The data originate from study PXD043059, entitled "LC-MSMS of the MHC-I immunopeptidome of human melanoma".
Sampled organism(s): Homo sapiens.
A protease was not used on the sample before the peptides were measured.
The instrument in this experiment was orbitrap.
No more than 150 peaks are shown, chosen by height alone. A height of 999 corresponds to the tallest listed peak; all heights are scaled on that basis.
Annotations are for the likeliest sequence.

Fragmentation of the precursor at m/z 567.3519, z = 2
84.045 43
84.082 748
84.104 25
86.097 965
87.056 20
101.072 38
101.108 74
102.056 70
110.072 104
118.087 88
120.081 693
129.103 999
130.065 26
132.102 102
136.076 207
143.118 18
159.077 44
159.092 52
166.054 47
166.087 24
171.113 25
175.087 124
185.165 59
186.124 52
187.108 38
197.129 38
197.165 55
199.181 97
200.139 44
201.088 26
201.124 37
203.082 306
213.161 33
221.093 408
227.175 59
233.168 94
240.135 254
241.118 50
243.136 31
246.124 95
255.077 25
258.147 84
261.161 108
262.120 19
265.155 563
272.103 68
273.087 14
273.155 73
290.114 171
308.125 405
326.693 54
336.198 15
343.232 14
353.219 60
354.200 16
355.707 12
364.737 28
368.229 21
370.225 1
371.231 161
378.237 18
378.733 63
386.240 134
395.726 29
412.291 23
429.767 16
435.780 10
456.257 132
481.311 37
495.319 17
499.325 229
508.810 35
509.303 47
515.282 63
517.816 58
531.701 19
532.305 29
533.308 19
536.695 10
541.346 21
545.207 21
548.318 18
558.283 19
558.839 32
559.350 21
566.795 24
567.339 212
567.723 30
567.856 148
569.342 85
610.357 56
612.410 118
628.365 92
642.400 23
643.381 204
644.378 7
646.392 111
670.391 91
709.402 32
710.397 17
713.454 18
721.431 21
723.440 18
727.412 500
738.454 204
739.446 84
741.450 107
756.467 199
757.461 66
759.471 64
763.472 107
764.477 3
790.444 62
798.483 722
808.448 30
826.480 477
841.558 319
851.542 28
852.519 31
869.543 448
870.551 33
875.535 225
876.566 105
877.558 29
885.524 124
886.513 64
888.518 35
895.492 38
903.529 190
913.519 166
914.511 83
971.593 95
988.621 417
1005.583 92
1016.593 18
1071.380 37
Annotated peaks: y1 118.087; y2 265.155; y3 378.237; y7 763.472; y8 876.566; y9 1005.583; b2 258.147; b3 371.231; b5 515.282; b6 643.381; b7 756.467; b7^2 378.733; b8 869.543; b9^2 508.810; b2-H2O 240.135; b2-NH3 241.118; b3-H2O 353.219; b3-NH3 354.200; b7-H2O 738.454; b7-NH3 739.446; b7-NH3^2 370.225; b8-H2O 851.542; b8-NH3 852.519; a1 101.108; a3 343.232; a8 841.558; parent-NH3^2 558.839; internal-SGK 273.155; internal-ISGK 386.240; internal-GKII 412.291; imm E-H2O 84.045; imm K-NH3 84.082; imm L/I 86.097; imm E 102.056; imm F 120.081; y7+i 764.477; b8+i 870.551
Possible identities:
- KEISGKIIFV (confidence 99%)
Formula: C54H92N12O14; Precursor mass error: +3.2 ppm; Bond coverage: 8 of 9; Source protein: Polyadenylate-binding protein 4 (PABPC4, Q13310); Taxon: Homo sapiens